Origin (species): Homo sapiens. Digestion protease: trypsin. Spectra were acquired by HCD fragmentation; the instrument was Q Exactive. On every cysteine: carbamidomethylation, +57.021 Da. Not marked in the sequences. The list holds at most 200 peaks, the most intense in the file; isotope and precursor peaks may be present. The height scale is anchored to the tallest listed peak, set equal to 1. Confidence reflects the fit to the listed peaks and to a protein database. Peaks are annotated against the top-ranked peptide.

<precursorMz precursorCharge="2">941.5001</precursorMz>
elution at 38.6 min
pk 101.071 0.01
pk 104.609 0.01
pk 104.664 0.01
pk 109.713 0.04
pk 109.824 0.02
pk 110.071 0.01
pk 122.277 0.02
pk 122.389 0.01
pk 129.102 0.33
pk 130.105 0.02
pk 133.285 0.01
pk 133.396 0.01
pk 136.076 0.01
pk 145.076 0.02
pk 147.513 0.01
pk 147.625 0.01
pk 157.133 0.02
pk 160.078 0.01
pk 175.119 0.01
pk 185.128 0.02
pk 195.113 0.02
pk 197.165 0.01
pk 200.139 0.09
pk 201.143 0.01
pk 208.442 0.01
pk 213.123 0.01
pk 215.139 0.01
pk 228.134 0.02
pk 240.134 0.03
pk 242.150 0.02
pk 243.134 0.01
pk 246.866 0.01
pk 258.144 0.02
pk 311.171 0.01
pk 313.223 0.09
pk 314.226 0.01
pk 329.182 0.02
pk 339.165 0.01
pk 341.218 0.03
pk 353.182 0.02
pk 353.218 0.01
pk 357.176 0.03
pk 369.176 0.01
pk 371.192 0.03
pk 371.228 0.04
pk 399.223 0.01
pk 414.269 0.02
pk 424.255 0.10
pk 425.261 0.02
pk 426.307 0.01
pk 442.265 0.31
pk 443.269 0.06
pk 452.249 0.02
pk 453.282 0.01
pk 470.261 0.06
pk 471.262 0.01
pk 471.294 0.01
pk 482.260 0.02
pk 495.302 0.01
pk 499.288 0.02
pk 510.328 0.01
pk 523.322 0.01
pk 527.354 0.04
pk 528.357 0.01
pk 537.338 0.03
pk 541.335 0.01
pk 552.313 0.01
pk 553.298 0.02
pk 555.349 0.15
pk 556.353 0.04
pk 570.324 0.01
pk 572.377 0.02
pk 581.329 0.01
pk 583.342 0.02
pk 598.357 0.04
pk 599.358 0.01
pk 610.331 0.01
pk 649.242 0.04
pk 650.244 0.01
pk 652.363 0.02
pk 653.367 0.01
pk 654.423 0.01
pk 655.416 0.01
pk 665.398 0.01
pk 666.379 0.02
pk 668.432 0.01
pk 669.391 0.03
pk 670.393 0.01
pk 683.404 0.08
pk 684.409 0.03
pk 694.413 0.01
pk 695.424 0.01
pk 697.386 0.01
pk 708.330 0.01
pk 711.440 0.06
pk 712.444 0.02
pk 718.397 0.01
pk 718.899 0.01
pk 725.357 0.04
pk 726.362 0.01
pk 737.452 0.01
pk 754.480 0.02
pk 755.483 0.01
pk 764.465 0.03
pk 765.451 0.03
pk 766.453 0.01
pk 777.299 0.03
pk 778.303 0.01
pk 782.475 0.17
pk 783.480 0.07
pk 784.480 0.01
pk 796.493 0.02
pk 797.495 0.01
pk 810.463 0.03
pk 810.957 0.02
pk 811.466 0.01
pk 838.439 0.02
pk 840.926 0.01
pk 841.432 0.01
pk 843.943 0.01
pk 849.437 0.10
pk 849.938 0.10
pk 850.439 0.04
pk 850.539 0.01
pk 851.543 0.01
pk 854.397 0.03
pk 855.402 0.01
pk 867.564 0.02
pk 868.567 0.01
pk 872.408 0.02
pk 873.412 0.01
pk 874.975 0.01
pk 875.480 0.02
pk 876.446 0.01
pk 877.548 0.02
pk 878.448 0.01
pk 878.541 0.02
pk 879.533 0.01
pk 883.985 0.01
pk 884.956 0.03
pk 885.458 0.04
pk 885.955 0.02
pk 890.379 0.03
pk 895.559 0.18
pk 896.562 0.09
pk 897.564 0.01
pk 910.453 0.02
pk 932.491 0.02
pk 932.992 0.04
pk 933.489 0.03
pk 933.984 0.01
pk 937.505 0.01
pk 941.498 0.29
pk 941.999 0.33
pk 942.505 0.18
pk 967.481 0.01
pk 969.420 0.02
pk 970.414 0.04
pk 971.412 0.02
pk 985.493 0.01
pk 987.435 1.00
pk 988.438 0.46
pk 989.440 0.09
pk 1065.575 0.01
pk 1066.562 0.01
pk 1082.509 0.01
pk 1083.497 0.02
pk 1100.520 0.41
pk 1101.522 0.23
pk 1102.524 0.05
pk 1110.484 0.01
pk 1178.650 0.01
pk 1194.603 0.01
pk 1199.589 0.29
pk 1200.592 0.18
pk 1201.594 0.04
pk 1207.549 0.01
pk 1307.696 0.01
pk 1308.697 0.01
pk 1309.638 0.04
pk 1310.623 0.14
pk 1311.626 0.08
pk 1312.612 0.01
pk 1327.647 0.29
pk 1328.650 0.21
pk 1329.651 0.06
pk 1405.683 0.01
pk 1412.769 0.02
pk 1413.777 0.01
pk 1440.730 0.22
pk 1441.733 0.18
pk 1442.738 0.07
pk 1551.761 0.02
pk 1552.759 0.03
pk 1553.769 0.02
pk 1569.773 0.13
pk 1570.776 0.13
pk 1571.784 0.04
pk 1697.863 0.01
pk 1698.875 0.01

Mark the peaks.
649.242 y(5), 777.299 y(6), 890.379 y(7), 987.435 y(8), 1100.520 y(9), 1199.589 y(10), 1327.647 y(11), 1440.730 y(12), 1569.773 y(13), 1697.863 y(14), 849.437 y(14)^2, 884.956 y(15)^2, 185.128 b(2), 313.223 b(3), 442.265 b(4), 555.349 b(5), 683.404 b(6), 782.475 b(7), 895.559 b(8), 810.463 b(14)^2, 874.975 b(15)^2, 969.420 y(8)-18, 970.414 y(8)-17, 1082.509 y(9)-18, 1083.497 y(9)-17, 1309.638 y(11)-18, 1310.623 y(11)-17, 1551.761 y(13)-18, 1552.759 y(13)-17, 840.926 y(14)-17^2, 876.446 y(15)-17^2, 424.255 b(4)-18, 537.338 b(5)-18, 665.398 b(6)-18, 666.379 b(6)-17, 764.465 b(7)-18, 765.451 b(7)-17, 877.548 b(8)-18, 878.541 b(8)-17, 157.133 a(2), 414.269 a(4), 527.354 a(5), 655.416 a(6), 754.480 a(7), 867.564 a(8), 932.491 parent-18^2, 932.992 parent-17^2, 941.498 parent^2, 200.139 int. AK, 215.139 int. EI-28, 228.134 int. QV, 240.134 int. KE-18, 242.150 int. IQ, 243.134 int. EI, 258.144 int. KE, 311.171 int. AKE-18, 329.182 int. AKE, 341.218 int. IQV, 353.182 int. EIQ-18, 353.218 int. KEI-18, 371.192 int. EIQ, 371.228 int. KEI, 470.261 int. EIQV, 495.302 int. PLQR, 499.288 int. KEIQ, 610.331 int. PLQRD, 725.357 int. PLQRDD, 101.071 immonium Q, 201.143 int. AK 13C, 314.226 b(3) 13C, 425.261 b(4)-18 13C, 443.269 b(4) 13C, 471.262 int. EIQV 13C, 528.357 a(5) 13C, 556.353 b(5) 13C, 650.244 y(5) 13C, 684.409 b(6) 13C, 726.362 int. PLQRDD 13C, 755.483 a(7) 13C, 766.453 b(7)-17 13C, 778.303 y(6) 13C, 783.480 b(7) 13C, 784.480 b(7) 13C2, 841.432 y(14)-17^2 13C, 849.938 y(14)^2 13C, 850.439 y(14)^2 13C2, 868.567 a(8) 13C, 875.480 b(15)^2 13C, 885.458 y(15)^2 13C, 885.955 y(15)^2 13C2, 896.562 b(8) 13C, 897.564 b(8) 13C2, 933.489 parent-17^2 13C, 933.984 parent-17^2 13C2, 941.999 parent^2 13C, 942.505 parent^2 13C2, 971.412 y(8)-17 13C, 988.438 y(8) 13C, 989.440 y(8) 13C2, 1101.522 y(9) 13C, 1102.524 y(9) 13C2, 1200.592 y(10) 13C, 1201.594 y(10) 13C2, 1311.626 y(11)-17 13C, 1328.650 y(11) 13C, 1329.651 y(11) 13C2, 1441.733 y(12) 13C, 1442.738 y(12) 13C2, 1553.769 y(13)-17 13C, 1570.776 y(13) 13C, 1571.784 y(13) 13C2, 1698.875 y(14) 13C

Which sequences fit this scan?
IAKEIQVIPLQRDDED [99%]

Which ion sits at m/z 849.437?
m/z 849.437 is assigned as y(14)^2, that is, the last 14 residues (KEIQVIPLQRDDED), charge 2+.